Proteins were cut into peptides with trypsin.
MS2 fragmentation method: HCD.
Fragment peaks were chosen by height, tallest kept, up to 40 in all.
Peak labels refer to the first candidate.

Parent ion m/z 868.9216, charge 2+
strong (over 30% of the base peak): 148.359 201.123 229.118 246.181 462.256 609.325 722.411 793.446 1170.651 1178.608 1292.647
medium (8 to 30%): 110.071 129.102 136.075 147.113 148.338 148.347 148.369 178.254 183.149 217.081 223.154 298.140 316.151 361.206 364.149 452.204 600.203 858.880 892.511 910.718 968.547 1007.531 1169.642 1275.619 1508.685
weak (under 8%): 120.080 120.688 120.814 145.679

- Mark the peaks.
  201.123 a(2), 609.325 y(5), 793.446 y(7), 229.118 b(2), 1292.647 y(12), 1178.608 y(11), 462.256 y(4), 722.411 y(6), 246.181 y(2), 892.511 y(8), 217.081 int SE, 129.102 y(1)-H2O, 1007.531 y(9), 298.140 b(3)-H2O, 316.151 b(3), 361.206 y(3), 147.113 y(1), 1275.619 y(12)-NH3, 364.149 int FTD, 120.080 immonium F

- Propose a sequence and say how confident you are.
  DISENGNDVAIFTDVK
Reliability: almost certain, 99%